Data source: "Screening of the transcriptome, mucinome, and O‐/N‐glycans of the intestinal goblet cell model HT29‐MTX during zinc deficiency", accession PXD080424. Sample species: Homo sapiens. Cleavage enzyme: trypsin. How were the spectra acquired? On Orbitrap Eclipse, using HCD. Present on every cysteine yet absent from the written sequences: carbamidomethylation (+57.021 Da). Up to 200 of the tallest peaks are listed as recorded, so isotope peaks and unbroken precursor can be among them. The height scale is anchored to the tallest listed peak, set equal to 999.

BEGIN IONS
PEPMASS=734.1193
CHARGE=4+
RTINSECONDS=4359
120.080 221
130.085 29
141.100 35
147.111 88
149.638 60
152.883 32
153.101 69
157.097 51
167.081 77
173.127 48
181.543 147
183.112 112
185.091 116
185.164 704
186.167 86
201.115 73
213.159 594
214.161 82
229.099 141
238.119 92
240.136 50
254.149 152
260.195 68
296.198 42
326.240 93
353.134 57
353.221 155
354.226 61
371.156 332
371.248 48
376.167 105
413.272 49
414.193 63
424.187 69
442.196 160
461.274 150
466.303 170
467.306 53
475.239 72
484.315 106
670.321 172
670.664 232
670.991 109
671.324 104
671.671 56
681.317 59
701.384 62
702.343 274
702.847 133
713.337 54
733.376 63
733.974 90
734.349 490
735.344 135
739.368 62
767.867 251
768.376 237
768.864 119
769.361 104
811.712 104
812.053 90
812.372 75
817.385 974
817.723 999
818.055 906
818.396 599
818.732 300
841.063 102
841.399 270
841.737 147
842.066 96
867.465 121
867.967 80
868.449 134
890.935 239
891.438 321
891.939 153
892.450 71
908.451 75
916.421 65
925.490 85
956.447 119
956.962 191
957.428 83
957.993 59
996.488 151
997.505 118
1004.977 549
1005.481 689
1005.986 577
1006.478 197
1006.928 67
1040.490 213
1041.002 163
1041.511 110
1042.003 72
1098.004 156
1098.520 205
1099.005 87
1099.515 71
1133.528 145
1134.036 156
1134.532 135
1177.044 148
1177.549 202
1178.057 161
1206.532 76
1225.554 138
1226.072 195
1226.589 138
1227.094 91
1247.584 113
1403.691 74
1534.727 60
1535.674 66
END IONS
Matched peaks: 120.080 = Imm-F | 130.085 = y1-NH3 | 147.111 = y1 | 157.097 = int. GV | 167.081 = int. PS-H2O | 185.091 = int. PS | 185.164 = a2 | 186.167 = a2 isotope | 213.159 = b2 | 214.161 = b2 isotope | 229.099 = int. PM | 260.195 = y2 | 326.240 = b3 | 371.156 = int. PSAD | 376.167 = int. PMF | 413.272 = b4 | 461.274 = y4 | 466.303 = b5-H2O | 467.306 = b5-H2O isotope | 484.315 = b5 | 670.321 = y17^3+ | 702.343 = y12^2+ | 702.847 = y12^2+ isotope | 739.368 = y6 | 767.867 = y13^2+ | 817.385 = y22^3+ | 817.723 = y22^3+ isotope | 818.055 = y22^3+ 2nd isotope | 818.396 = y22^3+ 3rd isotope | 841.063 = y23^3+ | 841.399 = y23^3+ isotope | 841.737 = y23^3+ 2nd isotope | 842.066 = y23^3+ 3rd isotope | 867.465 = y7 | 890.935 = y15^2+ | 891.438 = y15^2+ isotope | 891.939 = y15^2+ 2nd isotope | 925.490 = b10 | 956.447 = y16^2+ | 996.488 = y8 | 1004.977 = y17^2+ | 1005.481 = y17^2+ isotope | 1005.986 = y17^2+ 2nd isotope | 1040.490 = y18^2+ | 1098.004 = y19^2+ | 1133.528 = y20^2+ | 1134.036 = y20^2+ isotope | 1134.532 = y20^2+ 2nd isotope | 1177.044 = y21^2+ | 1177.549 = y21^2+ isotope | 1178.057 = y21^2+ 2nd isotope | 1225.554 = y22^2+ | 1247.584 = y10 | 1403.691 = y12 | 1534.727 = y13
Likeliest peptide: VIISAPSADAPMFVMGVNHEKYDNSLK
P(correct): 99%
Modified residues: none
Formula: C130H205N33O40S2
Precursor mass error: +0.6 ppm
Source protein: Glyceraldehyde-3-phosphate dehydrogenase (GAPDH, P04406)
Position in protein: 119-145
Order not shown by the fragments: V1-I2, F13-V14, G16-V17, N18-H19, Y22-D23, N24-S25